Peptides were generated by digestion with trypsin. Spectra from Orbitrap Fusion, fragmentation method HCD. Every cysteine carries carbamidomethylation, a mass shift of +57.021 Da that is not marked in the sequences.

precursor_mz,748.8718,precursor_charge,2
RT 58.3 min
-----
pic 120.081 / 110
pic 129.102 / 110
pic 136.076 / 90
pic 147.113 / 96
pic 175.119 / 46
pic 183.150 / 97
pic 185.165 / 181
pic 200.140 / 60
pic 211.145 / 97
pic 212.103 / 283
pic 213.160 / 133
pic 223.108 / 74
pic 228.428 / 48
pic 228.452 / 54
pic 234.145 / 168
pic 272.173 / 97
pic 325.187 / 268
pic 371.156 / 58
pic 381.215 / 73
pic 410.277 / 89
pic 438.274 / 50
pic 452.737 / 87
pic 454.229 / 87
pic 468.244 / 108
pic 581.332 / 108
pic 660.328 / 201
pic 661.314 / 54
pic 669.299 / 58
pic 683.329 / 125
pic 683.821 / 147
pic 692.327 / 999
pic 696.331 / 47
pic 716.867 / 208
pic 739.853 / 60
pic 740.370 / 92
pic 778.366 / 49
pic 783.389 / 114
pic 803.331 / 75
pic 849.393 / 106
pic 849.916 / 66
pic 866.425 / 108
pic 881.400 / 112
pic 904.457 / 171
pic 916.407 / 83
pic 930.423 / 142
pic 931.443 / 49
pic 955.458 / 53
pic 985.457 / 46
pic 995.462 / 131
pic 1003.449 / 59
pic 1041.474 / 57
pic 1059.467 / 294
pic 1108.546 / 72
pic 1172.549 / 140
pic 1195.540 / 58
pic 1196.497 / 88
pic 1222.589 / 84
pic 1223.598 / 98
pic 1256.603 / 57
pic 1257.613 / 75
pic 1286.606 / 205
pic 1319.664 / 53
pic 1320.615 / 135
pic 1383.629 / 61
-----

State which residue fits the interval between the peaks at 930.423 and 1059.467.
gap=129.044; residue=glutamate (E); residue mass=129.043

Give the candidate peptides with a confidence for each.
IPNIEM(+15.99)SDLSFSK
Confidence: 99%

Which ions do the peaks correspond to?
120.08 [imm. F], 129.10 [y1-18], 147.11 [y1], 183.15 [a2], 211.15 [b2], 212.10 [internal PN], 234.15 [y2], 325.19 [b3], 381.22 [y3], 410.28 [a4], 438.27 [b4], 454.23 [internal PNIE], 468.24 [y4], 581.33 [y5], 660.33 [y12-64(2+)], 692.33 [y12(2+)], 716.87 [parent-64(2+)], 783.39 [y7], 866.43 [y8-64], 916.41 [b8], 930.42 [y8], 995.46 [y9-64], 1059.47 [y9], 1108.55 [y10-64], 1172.55 [y10], 1222.59 [y11-64], 1223.60 [y11-64+i]